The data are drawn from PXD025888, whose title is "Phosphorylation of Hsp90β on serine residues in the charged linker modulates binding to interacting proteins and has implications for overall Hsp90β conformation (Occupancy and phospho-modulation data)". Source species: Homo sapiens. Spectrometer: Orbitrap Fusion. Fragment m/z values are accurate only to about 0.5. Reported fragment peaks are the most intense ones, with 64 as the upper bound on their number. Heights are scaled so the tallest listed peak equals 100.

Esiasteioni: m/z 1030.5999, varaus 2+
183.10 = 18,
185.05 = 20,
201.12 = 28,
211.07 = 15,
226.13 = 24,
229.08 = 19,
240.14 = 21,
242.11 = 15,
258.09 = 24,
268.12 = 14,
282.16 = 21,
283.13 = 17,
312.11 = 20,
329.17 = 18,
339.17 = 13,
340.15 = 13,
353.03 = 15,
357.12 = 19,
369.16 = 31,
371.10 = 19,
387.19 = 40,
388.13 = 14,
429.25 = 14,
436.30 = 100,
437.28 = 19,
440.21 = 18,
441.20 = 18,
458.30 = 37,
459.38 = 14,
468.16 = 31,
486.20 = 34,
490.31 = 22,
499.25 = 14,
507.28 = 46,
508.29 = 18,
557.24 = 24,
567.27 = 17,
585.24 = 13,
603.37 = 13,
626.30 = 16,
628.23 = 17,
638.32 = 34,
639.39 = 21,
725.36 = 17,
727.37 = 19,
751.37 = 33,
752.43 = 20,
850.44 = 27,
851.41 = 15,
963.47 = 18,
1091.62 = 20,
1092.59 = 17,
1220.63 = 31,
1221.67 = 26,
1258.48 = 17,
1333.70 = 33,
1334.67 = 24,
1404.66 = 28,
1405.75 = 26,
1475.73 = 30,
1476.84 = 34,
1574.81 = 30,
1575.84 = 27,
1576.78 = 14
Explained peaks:
226.13,y2+ +AK[+8.0142]
339.17,y3+ +L
436.30,y4+ +P
507.28,y5+ +A
638.32,y6+ +M
751.37,y7+ +L
850.44,y8+ +V
963.47,y9+ +L
1091.62,y10+ +Q
1220.63,y11+ +E
1333.70,y12+ +L
1404.66,y13+ +A
1475.73,y14+ +A
1574.81,y15+ +V
229.08,b2+ +EV
387.19,b4+ +TG
486.20,b5+ +V
585.24,b6+ +V
727.37,b8+ +AA
490.31,y5-NH3+
211.07,b2-H2O+
312.11,b3-H2O+
369.16,b4-H2O+
468.16,b5-H2O+
567.27,b6-H2O+
201.12,a2+
557.24,a6+
628.23,a7+
388.13,b4+ iso1
437.28,y4+ iso1
508.29,y5+ iso1
752.43,y7+ iso1
851.41,y8+ iso1
1092.59,y10+ iso1
1221.67,y11+ iso1
1334.67,y12+ iso1
1476.84,y14+ iso1
1575.84,y15+ iso1
Leading candidate: EVTGVVAALEQLVLMAPLAK[+8.0142]
Probability: 99%
Mods: a heavy SILAC label on K20
Molecular formula: C87[13C]6H162N20[15N]2O27S
Mass error: +0.5 ppm
Share of listed intensity explained: 68%
Taxon: Homo sapiens
Observed mass: 2059.185 Da